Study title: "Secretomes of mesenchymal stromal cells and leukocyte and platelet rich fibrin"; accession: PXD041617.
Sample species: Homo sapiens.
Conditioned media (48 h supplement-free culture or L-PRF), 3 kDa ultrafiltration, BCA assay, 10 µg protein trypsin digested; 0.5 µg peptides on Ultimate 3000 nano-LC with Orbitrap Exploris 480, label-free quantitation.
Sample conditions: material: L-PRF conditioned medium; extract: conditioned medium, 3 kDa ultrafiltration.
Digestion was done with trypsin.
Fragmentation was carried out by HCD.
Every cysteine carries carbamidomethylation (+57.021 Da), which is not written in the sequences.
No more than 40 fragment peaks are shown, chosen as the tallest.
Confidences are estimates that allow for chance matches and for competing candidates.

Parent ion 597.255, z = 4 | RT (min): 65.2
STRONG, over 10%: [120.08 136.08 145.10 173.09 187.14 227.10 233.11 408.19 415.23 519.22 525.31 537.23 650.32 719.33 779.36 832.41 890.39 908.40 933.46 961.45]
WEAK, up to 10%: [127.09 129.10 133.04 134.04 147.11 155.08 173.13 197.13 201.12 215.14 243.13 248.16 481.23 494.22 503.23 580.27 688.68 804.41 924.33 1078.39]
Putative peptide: ATFGCHDGYSLDGPEEIECTK
Estimated probability: 0.90
Backbone bonds with an ion: 9 of 20
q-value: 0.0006
Organism: Homo sapiens
Order not fixed by the main ion series: A1-T2, F3-G13
Fragment ions: 120.08 = imm(F), 129.10 = y1-H2O+, 133.04 = imm(C(cam)), 136.08 = imm(Y), 145.10 = a2+, 147.11 = y1+, 155.08 = b2-H2O+, 173.09 = b2+, 173.13 = int(SL-CO), 201.12 = int(SL), 215.14 = int(EI-CO), 227.10 = int(PE), 243.13 = int(EI), 248.16 = y2+, 408.19 = y3+, 494.22 = y8-H2O++, 503.23 = y8++, 519.22 = y4-H2O+, 537.23 = y4+, 650.32 = y5+, 779.36 = y6+, 890.39 = y7-H2O+, 908.40 = y7+, 1078.39 = b10-H2O+